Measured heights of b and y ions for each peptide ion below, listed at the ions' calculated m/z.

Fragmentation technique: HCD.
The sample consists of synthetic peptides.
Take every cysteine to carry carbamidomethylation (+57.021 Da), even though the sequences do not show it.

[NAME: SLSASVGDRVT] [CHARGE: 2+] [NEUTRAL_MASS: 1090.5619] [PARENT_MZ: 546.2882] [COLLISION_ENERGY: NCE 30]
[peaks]
peak(120.066, 13.0)[y1] peak(201.123, 56.0)[b2] peak(219.134, 2.0)[y2] peak(288.155, 21.0)[b3] peak(323.680, 2.0)[y6(2+)]
peak(359.193, 4.0)[b4] peak(367.196, 5.0)[y7(2+)] peak(375.235, 8.0)[y3] peak(437.225, 15.0)[b9(2+)] peak(446.225, 7.0)[b5]
peak(490.262, 7.0)[y4] peak(502.772, 1.0)[y10(2+)] peak(545.293, 2.0)[b6] peak(547.283, 84.0)[y5] peak(646.352, 37.0)[y6]
peak(733.384, 73.0)[y7] peak(804.421, 32.0)[y8] peak(873.442, 11.0)[b9] peak(891.453, 100.0)[y9] peak(972.511, 3.0)[b10]

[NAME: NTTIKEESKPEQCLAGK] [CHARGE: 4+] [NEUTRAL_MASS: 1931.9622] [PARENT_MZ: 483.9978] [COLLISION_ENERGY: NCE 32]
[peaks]
peak(138.089, 2.0)[y3(2+)] peak(147.113, 50.0)[y1] peak(204.134, 76.0)[y2] peak(216.098, 76.0)[b2] peak(274.647, 6.0)[y5(2+)]
peak(275.171, 100.0)[y3] peak(388.255, 35.0)[y4] peak(451.724, 62.0)[y8(2+)] peak(452.225, 24.0)[b8(2+)] peak(462.568, 10.0)[b12(3+)]
peak(501.921, 64.0)[y13(3+)] peak(515.771, 8.0)[y9(2+)] peak(516.272, 6.0)[b9(2+)] peak(539.615, 37.0)[y14(3+)] peak(548.286, 42.0)[y5]
peak(559.287, 29.0)[y10(2+)] peak(573.298, 53.0)[y15(3+)] peak(577.286, 5.0)[b15(3+)] peak(596.293, 4.0)[b16(3+)] peak(606.980, 30.0)[y16(3+)]
peak(623.808, 23.0)[y11(2+)] peak(629.320, 4.0)[b11(2+)] peak(676.345, 18.0)[y6] peak(688.330, 82.0)[y12(2+)] peak(693.349, 8.0)[b12(2+)]
peak(752.377, 69.0)[y13(2+)] peak(805.387, 11.0)[y7] peak(808.919, 8.0)[y14(2+)] peak(859.443, 4.0)[y15(2+)] peak(902.440, 65.0)[y8]
peak(903.442, 28.0)[b8]

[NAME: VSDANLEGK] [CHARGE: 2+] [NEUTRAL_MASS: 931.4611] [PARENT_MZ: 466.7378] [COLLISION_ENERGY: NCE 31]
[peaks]
peak(147.113, 5.0)[y1] peak(187.108, 19.0)[b2] peak(204.134, 16.0)[y2] peak(302.135, 4.0)[b3] peak(333.177, 18.0)[y3]
peak(446.261, 13.0)[y4] peak(560.304, 12.0)[y5] peak(631.341, 28.0)[y6] peak(729.341, 2.0)[b7] peak(746.368, 49.0)[y7]
peak(833.400, 100.0)[y8]

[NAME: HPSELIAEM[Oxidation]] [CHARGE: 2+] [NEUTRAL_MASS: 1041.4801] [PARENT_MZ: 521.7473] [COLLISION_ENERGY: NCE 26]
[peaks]
peak(166.053, 100.0)[y1] peak(235.119, 7.0)[b2] peak(295.096, 12.0)[y2] peak(366.133, 16.0)[y3] peak(374.703, 2.0)[b7(2+)]
peak(479.217, 2.0)[y4] peak(564.278, 7.0)[b5] peak(677.362, 26.0)[b6] peak(748.399, 24.0)[b7] peak(877.441, 93.0)[b8]

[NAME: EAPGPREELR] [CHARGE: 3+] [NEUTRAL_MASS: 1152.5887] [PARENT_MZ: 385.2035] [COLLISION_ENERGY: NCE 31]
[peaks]
peak(175.119, 20.0)[y1] peak(201.087, 2.0)[b2] peak(288.203, 11.0)[y2] peak(400.225, 29.0)[y6(2+)] peak(417.246, 3.0)[y3]
peak(428.735, 100.0)[y7(2+)] peak(477.262, 71.0)[y8(2+)] peak(512.780, 3.0)[y9(2+)] peak(546.288, 5.0)[y4]

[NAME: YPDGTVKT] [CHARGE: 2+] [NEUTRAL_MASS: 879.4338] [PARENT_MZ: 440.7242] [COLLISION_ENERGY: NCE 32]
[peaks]
peak(120.066, 33.0)[y1] peak(248.160, 39.0)[y2] peak(261.123, 10.0)[b2] peak(347.229, 9.0)[y3] peak(359.193, 100.0)[y7(2+)]
peak(376.150, 7.0)[b3] peak(448.277, 2.0)[y4] peak(505.298, 28.0)[y5] peak(534.219, 6.0)[b5] peak(620.325, 55.0)[y6]
peak(633.288, 8.0)[b6] peak(717.378, 76.0)[y7] peak(761.383, 4.0)[b7]

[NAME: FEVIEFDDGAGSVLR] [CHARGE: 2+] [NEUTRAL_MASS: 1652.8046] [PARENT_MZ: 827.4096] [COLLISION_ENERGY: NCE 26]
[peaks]
peak(175.119, 6.0)[y1] peak(277.118, 100.0)[b2] peak(288.203, 6.0)[y2] peak(376.187, 82.0)[b3] peak(387.271, 4.0)[y3]
peak(474.303, 5.0)[y4] peak(489.271, 15.0)[b4] peak(518.757, 2.0)[y10(2+)] peak(531.325, 16.0)[y5] peak(583.278, 2.0)[y11(2+)]
peak(602.362, 5.0)[y6] peak(618.313, 11.0)[b5] peak(639.820, 4.0)[y12(2+)] peak(659.383, 21.0)[y7] peak(689.354, 5.0)[y13(2+)]
peak(765.382, 3.0)[b6] peak(774.410, 20.0)[y8] peak(880.409, 2.0)[b7] peak(889.437, 38.0)[y9] peak(1036.506, 66.0)[y10]
peak(1165.548, 76.0)[y11] peak(1278.632, 41.0)[y12] peak(1377.701, 14.0)[y13]

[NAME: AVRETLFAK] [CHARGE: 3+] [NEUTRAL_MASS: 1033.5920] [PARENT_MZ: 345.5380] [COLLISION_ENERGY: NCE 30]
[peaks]
peak(147.113, 100.0)[y1] peak(171.113, 11.0)[b2] peak(183.113, 13.0)[y3(2+)] peak(218.150, 72.0)[y2] peak(279.156, 3.0)[b5(2+)]
peak(327.214, 14.0)[b3] peak(365.218, 66.0)[y3] peak(432.751, 20.0)[y7(2+)] peak(456.257, 18.0)[b4] peak(478.302, 12.0)[y4]
peak(482.285, 30.0)[y8(2+)] peak(557.304, 63.0)[b5] peak(579.350, 2.0)[y5] peak(670.388, 10.0)[b6] peak(817.457, 10.0)[b7]

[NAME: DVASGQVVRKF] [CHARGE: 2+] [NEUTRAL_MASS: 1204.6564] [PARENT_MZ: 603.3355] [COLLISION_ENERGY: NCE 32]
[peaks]
peak(166.086, 4.0)[y1] peak(215.103, 97.0)[b2] peak(286.140, 37.0)[b3] peak(294.181, 10.0)[y2] peak(373.172, 9.0)[b4]
peak(388.742, 2.0)[y6(2+)] peak(417.253, 13.0)[y7(2+)] peak(430.193, 1.0)[b5] peak(450.282, 21.0)[y3] peak(460.769, 38.0)[y8(2+)]
peak(496.288, 65.0)[y9(2+)] peak(545.822, 11.0)[y10(2+)] peak(549.351, 31.0)[y4] peak(558.252, 5.0)[b6] peak(648.419, 35.0)[y5]
peak(657.320, 4.0)[b7] peak(776.478, 19.0)[y6] peak(833.499, 70.0)[y7] peak(912.490, 6.0)[b9] peak(920.531, 98.0)[y8]
peak(991.568, 100.0)[y9] peak(1040.585, 2.0)[b10]

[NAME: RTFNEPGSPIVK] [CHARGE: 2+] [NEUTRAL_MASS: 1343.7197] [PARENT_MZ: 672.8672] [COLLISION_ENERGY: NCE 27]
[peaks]
peak(147.113, 41.0)[y1] peak(246.181, 55.0)[y2] peak(359.265, 2.0)[y3] peak(445.212, 16.0)[b8(2+)] peak(456.318, 27.0)[y4]
peak(493.738, 26.0)[b9(2+)] peak(519.267, 4.0)[b4] peak(543.350, 3.0)[y5] peak(550.280, 16.0)[b10(2+)] peak(599.814, 10.0)[b11(2+)]
peak(648.310, 47.0)[b5] peak(697.424, 30.0)[y7] peak(802.384, 11.0)[b7] peak(889.416, 84.0)[b8] peak(1099.553, 100.0)[b10]
peak(1188.626, 4.0)[y11] peak(1198.621, 66.0)[b11]

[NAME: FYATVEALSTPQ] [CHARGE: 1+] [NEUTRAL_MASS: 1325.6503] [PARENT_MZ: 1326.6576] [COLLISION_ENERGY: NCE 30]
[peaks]
peak(147.076, 10.0)[y1] peak(244.129, 100.0)[y2] peak(311.139, 21.0)[b2] peak(345.177, 24.0)[y3] peak(382.176, 38.0)[b3]
peak(483.224, 22.0)[b4] peak(582.292, 24.0)[b5] peak(711.335, 19.0)[b6] peak(782.372, 28.0)[b7] peak(895.456, 21.0)[b8]

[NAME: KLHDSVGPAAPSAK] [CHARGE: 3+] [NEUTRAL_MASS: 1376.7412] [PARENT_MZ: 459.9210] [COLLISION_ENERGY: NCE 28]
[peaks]
peak(147.113, 5.0)[y1] peak(201.621, 6.0)[y4(2+)] peak(218.150, 4.0)[y2] peak(237.140, 1.0)[y5(2+)] peak(242.186, 2.0)[b2]
peak(247.640, 2.0)[b4(2+)] peak(291.156, 10.0)[b5(2+)] peak(305.182, 5.0)[y3] peak(321.184, 100.0)[y7(2+)] peak(340.690, 20.0)[b6(2+)]
peak(349.695, 36.0)[y8(2+)] peak(369.201, 25.0)[b7(2+)] peak(379.245, 5.0)[b3] peak(402.235, 60.0)[y4] peak(417.727, 14.0)[b8(2+)]
peak(453.246, 16.0)[b9(2+)] peak(473.272, 37.0)[y5] peak(488.764, 9.0)[b10(2+)] peak(494.272, 7.0)[b4] peak(544.309, 65.0)[y6]
peak(568.788, 4.0)[y12(2+)] peak(581.304, 14.0)[b5] peak(625.330, 2.0)[y13(2+)] peak(641.362, 50.0)[y7] peak(680.373, 26.0)[b6]
peak(698.383, 53.0)[y8] peak(737.394, 36.0)[b7] peak(797.452, 4.0)[y9] peak(884.484, 2.0)[y10] peak(905.484, 3.0)[b9]
peak(976.521, 4.0)[b10]